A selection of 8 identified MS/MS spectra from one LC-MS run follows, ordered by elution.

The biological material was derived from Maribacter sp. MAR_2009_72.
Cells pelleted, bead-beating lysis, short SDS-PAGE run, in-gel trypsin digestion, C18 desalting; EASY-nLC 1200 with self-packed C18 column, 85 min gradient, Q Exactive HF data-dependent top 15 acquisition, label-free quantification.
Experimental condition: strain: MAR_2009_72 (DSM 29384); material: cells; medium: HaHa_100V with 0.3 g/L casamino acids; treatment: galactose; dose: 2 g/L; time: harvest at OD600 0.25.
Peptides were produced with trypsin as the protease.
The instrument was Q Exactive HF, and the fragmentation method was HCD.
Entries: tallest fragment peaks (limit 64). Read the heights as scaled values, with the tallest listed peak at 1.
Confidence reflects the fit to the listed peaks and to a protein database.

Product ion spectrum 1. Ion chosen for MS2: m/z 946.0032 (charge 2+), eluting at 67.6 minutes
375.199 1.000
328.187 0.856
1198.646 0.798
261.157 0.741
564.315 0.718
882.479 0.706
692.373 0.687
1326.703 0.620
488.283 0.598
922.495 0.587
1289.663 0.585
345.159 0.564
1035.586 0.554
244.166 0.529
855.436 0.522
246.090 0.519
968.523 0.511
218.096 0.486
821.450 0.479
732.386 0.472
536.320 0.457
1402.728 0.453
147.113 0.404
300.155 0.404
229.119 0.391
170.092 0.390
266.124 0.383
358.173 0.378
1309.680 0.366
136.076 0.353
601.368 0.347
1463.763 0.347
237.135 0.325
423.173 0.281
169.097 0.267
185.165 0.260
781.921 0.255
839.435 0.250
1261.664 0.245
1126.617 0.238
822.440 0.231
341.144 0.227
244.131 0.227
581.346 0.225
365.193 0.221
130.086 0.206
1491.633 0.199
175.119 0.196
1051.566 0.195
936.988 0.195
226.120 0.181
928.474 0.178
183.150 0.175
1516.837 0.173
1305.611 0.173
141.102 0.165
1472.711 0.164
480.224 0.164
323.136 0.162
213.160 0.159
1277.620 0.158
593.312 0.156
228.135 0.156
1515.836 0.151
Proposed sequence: VLDVHQYLTGYLLNNK selected as M+1
Certainty: fairly confident, 90%
Alternatives: -
Mods: none
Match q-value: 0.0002
What each peak is: 130.09 -> y1-NH3; 136.08 -> imm Y; 147.11 -> y1; 185.17 -> a2; 213.16 -> b2; 228.14 -> internal LN; 229.12 -> internal LD; 237.14 -> internal VH; 244.13 -> y2-NH3; 261.16 -> y2; 266.12 -> internal HQ; 328.19 -> b3; 358.17 -> y3-NH3; 365.19 -> internal VHQ; 375.20 -> y3; 488.28 -> y4; 536.32 -> a5; 564.32 -> b5; 601.37 -> y5; 692.37 -> b6; 732.39 -> y12++; 781.92 -> y13++; 821.45 -> y7; 839.44 -> y14++; 855.44 -> b7; 922.50 -> y8; 968.52 -> b8; 1035.59 -> y9; 1051.57 -> b9-H2O; 1198.65 -> y10; 1261.66 -> a11; 1289.66 -> b11; 1309.68 -> y11-NH3; 1326.70 -> y11; 1402.73 -> b12; 1463.76 -> y12

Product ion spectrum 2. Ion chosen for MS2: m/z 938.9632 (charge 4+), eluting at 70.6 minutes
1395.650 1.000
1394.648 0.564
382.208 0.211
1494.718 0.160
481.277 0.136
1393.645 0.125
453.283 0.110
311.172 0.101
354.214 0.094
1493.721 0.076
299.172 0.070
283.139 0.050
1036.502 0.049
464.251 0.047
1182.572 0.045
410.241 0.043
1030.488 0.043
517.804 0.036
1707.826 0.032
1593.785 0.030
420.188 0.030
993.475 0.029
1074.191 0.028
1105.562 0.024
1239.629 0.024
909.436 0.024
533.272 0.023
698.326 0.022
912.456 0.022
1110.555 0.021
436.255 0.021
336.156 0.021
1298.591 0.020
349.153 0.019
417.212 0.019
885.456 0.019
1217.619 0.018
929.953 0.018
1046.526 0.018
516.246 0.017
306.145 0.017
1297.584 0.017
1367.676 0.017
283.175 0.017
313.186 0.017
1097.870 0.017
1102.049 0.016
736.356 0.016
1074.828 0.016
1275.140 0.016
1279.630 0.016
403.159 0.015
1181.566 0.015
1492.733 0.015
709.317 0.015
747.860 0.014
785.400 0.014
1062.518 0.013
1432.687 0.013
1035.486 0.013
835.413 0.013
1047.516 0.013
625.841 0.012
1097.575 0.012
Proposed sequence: INAYALQDEGQDTIQANHSLGFDTDLRDFTIAAK selected as M+1
Certainty: fairly confident, 90%
Alternatives: -
Mods: none
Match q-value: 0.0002
What each peak is: 299.17 -> b3; 516.25 -> b5-NH3; 517.80 -> y9++; 533.27 -> b5; 625.84 -> y11++; 785.40 -> y14++; 885.46 -> y16++; 993.48 -> y27+++; 1035.49 -> b19++; 1046.53 -> y19++; 1102.05 -> y20-NH3++; 1110.56 -> y20++; 1217.62 -> y22++; 1275.14 -> y23++; 1367.68 -> y25++

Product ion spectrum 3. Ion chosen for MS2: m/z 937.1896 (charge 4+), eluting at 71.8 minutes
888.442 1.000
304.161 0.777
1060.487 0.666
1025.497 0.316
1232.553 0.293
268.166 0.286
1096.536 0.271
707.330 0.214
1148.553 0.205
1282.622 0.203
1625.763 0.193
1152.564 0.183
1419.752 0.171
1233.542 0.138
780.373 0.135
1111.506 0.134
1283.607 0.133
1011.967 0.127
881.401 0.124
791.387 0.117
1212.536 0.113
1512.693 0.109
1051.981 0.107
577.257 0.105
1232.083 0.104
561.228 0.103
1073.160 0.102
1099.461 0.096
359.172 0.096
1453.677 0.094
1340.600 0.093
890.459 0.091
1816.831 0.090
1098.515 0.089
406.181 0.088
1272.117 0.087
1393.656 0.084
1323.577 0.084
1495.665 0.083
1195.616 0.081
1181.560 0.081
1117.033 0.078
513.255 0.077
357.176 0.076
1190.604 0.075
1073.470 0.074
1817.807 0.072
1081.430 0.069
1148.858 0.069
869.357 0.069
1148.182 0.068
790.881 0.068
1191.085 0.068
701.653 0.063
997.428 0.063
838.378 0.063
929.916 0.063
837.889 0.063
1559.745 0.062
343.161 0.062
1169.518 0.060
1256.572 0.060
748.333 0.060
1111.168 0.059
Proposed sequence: ATLQDGEWMHITELPFNSDNYSVAHPTLSADER selected as M+1
Certainty: confident, 99%
Alternatives: -
Mods: none
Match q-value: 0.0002
What each peak is: 268.17 -> b3-H2O; 304.16 -> y2; 357.18 -> internal LQD; 359.17 -> internal PFN; 513.26 -> y9++; 561.23 -> internal PFNSD; 577.26 -> y5; 707.33 -> y19+++; 748.33 -> b13-NH3++; 780.37 -> y14++; 791.39 -> y7; 837.89 -> y15++; 881.40 -> y16++; 888.44 -> y8; 929.92 -> y17-NH3++; 1011.97 -> y18++; 1025.50 -> y9; 1051.98 -> y19-NH3++; 1060.49 -> y19++; 1096.54 -> y10; 1111.17 -> y29+++; 1111.51 -> y29+++ 13C; 1117.03 -> y20++; 1169.52 -> b10; 1181.56 -> y21++; 1195.62 -> y11; 1232.08 -> y22++; 1282.62 -> y12; 1495.67 -> b13-NH3; 1512.69 -> b13; 1559.75 -> y14; 1625.76 -> b14

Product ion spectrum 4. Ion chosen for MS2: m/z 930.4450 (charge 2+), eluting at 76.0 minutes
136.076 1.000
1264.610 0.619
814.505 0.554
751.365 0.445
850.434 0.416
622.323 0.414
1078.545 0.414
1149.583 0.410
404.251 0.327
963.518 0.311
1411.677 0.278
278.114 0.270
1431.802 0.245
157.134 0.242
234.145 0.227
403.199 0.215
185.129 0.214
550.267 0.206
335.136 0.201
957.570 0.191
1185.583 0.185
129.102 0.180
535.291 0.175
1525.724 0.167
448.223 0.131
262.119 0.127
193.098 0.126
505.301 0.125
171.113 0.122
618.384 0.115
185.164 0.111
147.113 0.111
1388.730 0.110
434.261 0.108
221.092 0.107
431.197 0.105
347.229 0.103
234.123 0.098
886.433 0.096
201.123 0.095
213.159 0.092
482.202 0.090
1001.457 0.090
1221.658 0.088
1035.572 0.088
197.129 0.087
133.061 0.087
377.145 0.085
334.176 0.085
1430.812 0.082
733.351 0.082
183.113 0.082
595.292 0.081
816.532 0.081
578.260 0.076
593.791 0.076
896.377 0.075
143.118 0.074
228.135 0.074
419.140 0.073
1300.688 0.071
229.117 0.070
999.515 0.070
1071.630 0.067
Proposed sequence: IGYNFDADLVESMGLSK selected as M+1
Certainty: confident, 99%
Alternatives: -
Mods: none
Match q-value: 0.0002
What each peak is: 129.10 -> y1-H2O; 136.08 -> imm Y; 143.12 -> a2; 147.11 -> y1; 171.11 -> b2; 183.11 -> internal LS-H2O; 185.16 -> internal LV-CO; 193.10 -> internal GY-CO; 201.12 -> internal LS; 213.16 -> internal LV; 221.09 -> internal GY; 229.12 -> internal DL; 234.12 -> internal NF-CO; 234.15 -> y2; 262.12 -> internal NF; 278.11 -> internal YN; 334.18 -> b3; 335.14 -> internal GYN; 347.23 -> y3; 377.15 -> internal NFD; 404.25 -> y4; 431.20 -> b4-NH3; 448.22 -> b4; 482.20 -> internal GYNF; 535.29 -> y5; 578.26 -> b5-NH3; 595.29 -> b5; 622.32 -> y6; 733.35 -> y7-H2O; 751.37 -> y7; 850.43 -> y8; 896.38 -> b8; 963.52 -> y9; 1078.55 -> y10; 1149.58 -> y11; 1264.61 -> y12; 1411.68 -> y13; 1525.72 -> y14

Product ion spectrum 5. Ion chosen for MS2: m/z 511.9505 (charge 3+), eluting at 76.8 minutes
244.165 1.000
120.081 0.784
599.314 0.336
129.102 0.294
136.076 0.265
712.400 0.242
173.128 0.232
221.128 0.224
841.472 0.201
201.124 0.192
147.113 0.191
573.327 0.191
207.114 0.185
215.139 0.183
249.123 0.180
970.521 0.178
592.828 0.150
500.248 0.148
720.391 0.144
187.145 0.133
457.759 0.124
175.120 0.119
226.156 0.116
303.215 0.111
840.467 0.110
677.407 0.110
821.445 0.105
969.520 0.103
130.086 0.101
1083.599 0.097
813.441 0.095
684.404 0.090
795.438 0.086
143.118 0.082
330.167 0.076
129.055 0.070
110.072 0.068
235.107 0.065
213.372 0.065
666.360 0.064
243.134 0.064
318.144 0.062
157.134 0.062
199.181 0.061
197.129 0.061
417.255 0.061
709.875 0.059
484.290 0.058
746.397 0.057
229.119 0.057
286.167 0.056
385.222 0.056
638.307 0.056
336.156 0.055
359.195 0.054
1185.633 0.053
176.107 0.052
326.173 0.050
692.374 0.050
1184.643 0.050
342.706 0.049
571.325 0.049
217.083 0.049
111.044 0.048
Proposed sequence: DLRDVLTFTIDPK selected as M+1
Certainty: confident, 99%
Alternatives: -
Mods: none
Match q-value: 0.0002
What each peak is: 120.08 -> imm F; 129.10 -> y1-H2O; 130.09 -> y1-NH3; 147.11 -> y1; 187.15 -> internal LT-CO; 197.13 -> internal LT-H2O; 201.12 -> a2; 215.14 -> internal LT; 221.13 -> internal TF-CO; 226.16 -> y2-H2O; 229.12 -> b2; 244.17 -> y2; 249.12 -> internal TF; 326.17 -> internal IDP; 330.17 -> internal TID; 359.20 -> y3; 385.22 -> b3; 484.29 -> internal LRDV; 500.25 -> b4; 571.33 -> a5; 573.33 -> y5; 599.31 -> b5; 684.40 -> a6; 712.40 -> b6; 720.39 -> y6; 795.44 -> b7-H2O; 813.44 -> b7; 821.45 -> y7

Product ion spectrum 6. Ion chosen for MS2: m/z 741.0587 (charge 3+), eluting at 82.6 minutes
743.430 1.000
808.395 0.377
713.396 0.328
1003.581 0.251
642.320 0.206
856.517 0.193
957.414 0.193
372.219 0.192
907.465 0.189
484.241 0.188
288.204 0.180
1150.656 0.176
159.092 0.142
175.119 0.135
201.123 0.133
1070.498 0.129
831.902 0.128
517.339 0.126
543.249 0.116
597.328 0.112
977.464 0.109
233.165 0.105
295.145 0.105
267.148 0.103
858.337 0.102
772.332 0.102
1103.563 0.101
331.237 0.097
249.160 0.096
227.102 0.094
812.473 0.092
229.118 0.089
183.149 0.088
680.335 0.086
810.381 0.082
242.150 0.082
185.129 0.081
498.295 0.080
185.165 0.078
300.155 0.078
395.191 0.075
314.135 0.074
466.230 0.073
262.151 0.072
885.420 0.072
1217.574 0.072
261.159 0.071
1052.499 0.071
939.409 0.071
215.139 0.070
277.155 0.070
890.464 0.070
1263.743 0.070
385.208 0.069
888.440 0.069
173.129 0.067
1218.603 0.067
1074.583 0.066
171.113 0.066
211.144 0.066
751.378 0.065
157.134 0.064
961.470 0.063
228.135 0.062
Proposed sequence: GALDDADEAVIFFLPESVAIK selected as M+1
Certainty: confident, 99%
Alternatives: -
Mods: none
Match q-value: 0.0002
What each peak is: 242.15 -> b3; 300.16 -> internal ALD; 314.14 -> internal PES; 331.24 -> y3; 372.22 -> y7++; 484.24 -> internal PESVA; 517.34 -> y5; 543.25 -> b6; 597.33 -> internal PESVAI; 743.43 -> y7; 856.52 -> y8; 858.34 -> b9; 939.41 -> b10-H2O; 957.41 -> b10; 1003.58 -> y9; 1052.50 -> b11-H2O; 1070.50 -> b11; 1150.66 -> y10; 1217.57 -> b12; 1263.74 -> y11

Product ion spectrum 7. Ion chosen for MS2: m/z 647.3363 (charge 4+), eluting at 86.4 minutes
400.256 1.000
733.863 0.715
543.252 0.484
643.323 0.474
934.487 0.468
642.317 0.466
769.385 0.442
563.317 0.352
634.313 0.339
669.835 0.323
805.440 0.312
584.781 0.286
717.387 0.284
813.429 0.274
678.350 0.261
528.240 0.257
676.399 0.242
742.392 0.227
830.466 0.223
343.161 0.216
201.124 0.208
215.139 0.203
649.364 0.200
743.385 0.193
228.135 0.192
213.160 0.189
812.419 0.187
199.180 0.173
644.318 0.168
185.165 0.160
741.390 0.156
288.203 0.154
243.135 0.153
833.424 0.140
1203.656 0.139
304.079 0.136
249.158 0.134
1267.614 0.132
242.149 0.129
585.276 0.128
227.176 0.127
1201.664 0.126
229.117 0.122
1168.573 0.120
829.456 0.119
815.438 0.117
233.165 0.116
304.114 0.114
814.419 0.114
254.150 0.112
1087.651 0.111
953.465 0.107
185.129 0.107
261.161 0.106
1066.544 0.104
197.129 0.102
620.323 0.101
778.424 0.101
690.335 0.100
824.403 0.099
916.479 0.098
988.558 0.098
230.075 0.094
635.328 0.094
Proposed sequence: TAFWHSTSHIVAQAIEELYPGVK selected as M+2
Certainty: confident, 99%
Alternatives: -
Mods: none
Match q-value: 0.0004
What each peak is: 254.15 -> internal PGV; 400.26 -> y4; 528.24 -> b9++; 563.32 -> y5; 584.78 -> b10++; 634.31 -> b11++; 669.84 -> b12++; 676.40 -> y6; 733.86 -> b13++; 769.39 -> b14++; 805.44 -> y7; 916.48 -> y8-H2O; 934.49 -> y8; 1168.57 -> b10; 1267.61 -> b11

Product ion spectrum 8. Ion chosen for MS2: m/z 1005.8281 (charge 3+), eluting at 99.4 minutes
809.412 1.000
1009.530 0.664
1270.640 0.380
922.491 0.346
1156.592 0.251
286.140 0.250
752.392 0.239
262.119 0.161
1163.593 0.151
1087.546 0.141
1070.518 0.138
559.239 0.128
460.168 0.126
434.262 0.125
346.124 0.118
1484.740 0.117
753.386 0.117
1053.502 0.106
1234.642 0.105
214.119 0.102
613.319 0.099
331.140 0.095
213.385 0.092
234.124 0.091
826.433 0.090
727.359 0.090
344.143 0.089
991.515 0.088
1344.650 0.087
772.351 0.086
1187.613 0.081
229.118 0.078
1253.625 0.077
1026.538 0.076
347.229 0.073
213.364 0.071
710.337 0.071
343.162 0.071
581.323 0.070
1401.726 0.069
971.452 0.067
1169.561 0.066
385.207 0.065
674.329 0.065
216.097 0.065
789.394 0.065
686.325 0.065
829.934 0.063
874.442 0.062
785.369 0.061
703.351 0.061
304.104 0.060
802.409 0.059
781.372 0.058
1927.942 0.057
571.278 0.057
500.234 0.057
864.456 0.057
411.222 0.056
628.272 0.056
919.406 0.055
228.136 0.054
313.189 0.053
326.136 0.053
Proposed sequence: GVEVDLNFNVVNTEDVNFSIGGNFSTVK selected as M+1
Certainty: fairly confident, 85%
Alternatives: GVEVDLNFNVVN[Deamidated]TEDVNFSIGGNFSTVK [doubtful, 10%]
A deamidated peptide is hard to tell from a heavier isotope of the unmodified one.
Mods: none
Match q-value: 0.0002
What each peak is (best match): 214.12 -> internal NV; 216.10 -> internal NT; 228.14 -> internal LN; 229.12 -> internal VE; 234.12 -> internal NF-CO; 262.12 -> internal NF; 286.14 -> b3; 313.19 -> internal NVV; 326.14 -> internal EVD-H2O; 343.16 -> internal DLN; 344.14 -> internal EVD; 346.12 -> internal TED; 347.23 -> y3; 385.21 -> b4; 434.26 -> y4; 460.17 -> internal NTED; 500.23 -> b5; 581.32 -> y5; 613.32 -> b6; 710.34 -> b7-NH3; 727.36 -> b7; 752.39 -> y7; 809.41 -> y8; 874.44 -> b8; 922.49 -> y9; 971.45 -> b9-NH3; 991.52 -> y10-H2O; 1009.53 -> y10; 1070.52 -> b10-NH3; 1087.55 -> b10; 1156.59 -> y11; 1253.63 -> y12-NH3; 1270.64 -> y12; 1484.74 -> y14; 1927.94 -> y18